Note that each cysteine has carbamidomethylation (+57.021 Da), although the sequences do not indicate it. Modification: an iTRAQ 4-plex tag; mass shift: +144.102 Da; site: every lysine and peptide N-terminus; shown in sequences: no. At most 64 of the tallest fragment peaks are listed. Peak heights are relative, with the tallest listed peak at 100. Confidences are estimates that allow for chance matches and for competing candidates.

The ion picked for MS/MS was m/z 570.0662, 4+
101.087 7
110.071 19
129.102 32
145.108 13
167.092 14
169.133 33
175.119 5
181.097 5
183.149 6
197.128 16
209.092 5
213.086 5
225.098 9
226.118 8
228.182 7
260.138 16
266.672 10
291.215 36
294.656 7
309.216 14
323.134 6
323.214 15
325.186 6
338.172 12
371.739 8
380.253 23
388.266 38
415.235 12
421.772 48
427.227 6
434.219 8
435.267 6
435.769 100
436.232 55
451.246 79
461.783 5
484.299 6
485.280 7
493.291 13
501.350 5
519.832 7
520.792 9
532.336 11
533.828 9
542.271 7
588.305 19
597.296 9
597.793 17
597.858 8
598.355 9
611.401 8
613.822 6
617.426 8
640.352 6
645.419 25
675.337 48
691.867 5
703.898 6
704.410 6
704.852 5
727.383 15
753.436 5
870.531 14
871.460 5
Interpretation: DKLPQPVQPDPVSHCK (99%)
Elemental formula: C92[13C]9H165N26[15N]3O28S
Theoretical neutral mass: 2276.2313 Da
Mass error: +1.9 ppm
Share of listed intensity explained: 68%
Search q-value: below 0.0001
From protein: Integrin beta-1 (ITGB1, P05556)
Measured neutral mass: 2276.236 Da
Residues the ladder does not order: P9-D10, P11-V12
Fragment ions:
y1	291.215
y2	451.246
y3	588.305
y3(2+)	294.656
y4	675.337
y4(2+)	338.172
y6	871.460
y6(2+)	436.232
y8(2+)	542.271
b1	260.138
b2	532.336
b2(2+)	266.672
b3	645.419
b3(2+)	323.214
b4(2+)	371.739
b5	870.531
b5(2+)	435.769
b6(2+)	484.299
b7(2+)	533.828
b8(2+)	597.858
b10(2+)	703.898
y2-NH3	434.219
y6-H2O(2+)	427.227
y9-H2O(2+)	597.296
y9-NH3(2+)	597.793
a3	617.426
internal PV-CO	169.133
internal PV	197.128
internal PD	213.086
internal SH	225.098
internal PQ	226.118
internal QPV	325.186
internal KLPQ	611.401
imm. H	110.071
intact tag	145.108
b8(2+) M+1	598.355

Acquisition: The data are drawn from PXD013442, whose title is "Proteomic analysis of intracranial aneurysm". The sample under study is from Homo sapiens. The sample: material: brain vessel tissue; groups in itraq mix: control and three intracranial aneurysm subgroups (pooled). Protease for the digest: trypsin. Acquisition: HCD on LTQ Orbitrap.